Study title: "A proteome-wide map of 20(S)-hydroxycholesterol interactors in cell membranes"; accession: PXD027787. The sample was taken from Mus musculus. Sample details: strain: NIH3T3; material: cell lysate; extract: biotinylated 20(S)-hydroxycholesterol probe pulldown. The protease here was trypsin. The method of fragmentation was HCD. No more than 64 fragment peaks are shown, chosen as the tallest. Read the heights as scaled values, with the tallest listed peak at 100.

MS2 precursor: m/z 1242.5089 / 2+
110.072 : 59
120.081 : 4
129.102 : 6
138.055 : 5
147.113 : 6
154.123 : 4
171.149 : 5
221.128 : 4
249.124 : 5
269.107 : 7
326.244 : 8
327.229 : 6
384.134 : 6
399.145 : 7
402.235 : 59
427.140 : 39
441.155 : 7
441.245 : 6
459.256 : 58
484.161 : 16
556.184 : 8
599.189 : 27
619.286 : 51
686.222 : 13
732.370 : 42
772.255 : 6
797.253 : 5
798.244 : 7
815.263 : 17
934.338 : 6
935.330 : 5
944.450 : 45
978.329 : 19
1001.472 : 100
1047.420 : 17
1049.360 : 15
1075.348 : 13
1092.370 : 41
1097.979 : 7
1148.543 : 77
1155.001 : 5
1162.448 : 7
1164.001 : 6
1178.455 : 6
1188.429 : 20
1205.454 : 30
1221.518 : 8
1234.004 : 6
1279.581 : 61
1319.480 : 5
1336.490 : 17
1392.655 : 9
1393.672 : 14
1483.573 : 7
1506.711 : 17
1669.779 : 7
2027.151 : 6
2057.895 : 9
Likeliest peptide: [Carbamyl]-DMHGDSEYNIMFGPDIC[Carbamidomethyl]GPGTK - 85%
Modifications: carbamylation on the N-terminus and carbamidomethylation on C17
Elemental formula: C104H154N28O37S3
Mass error: -6.4 ppm
Share of listed intensity explained: 85%
Backbone bonds with an ion: 17 of 21
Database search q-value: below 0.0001
Protein's organism: Mus musculus
Observed mass: 2483.003 Da
Order not shown by the fragments: D1-M2, P14-D15, P19-T21
Ions assigned: Imm-H 110.072 | Imm-F 120.081 | y1-H2O 129.102 | y1 147.113 | int(MH) 269.107 | a3 399.145 | y4 402.235 | b3 427.140 | int(MHGD) 441.155 | y5-H2O 441.245 | y5 459.256 | b4 484.161 | b5 599.189 | y6 619.286 | b6 686.222 | y7 732.370 | b7-H2O 797.253 | b7 815.263 | y9 944.450 | b8 978.329 | y10 1001.472 | b9-NH3 1075.348 | b9 1092.370 | y20++ 1097.979 | y11 1148.543 | b10-NH3 1188.429 | b10 1205.454 | precursor-NH3++ 1234.004 | y12 1279.581 | b11-NH3 1319.480 | b11 1336.490 | y13 1392.655 | b12 1483.573 | y14 1506.711 | y15 1669.779 | y19 2057.895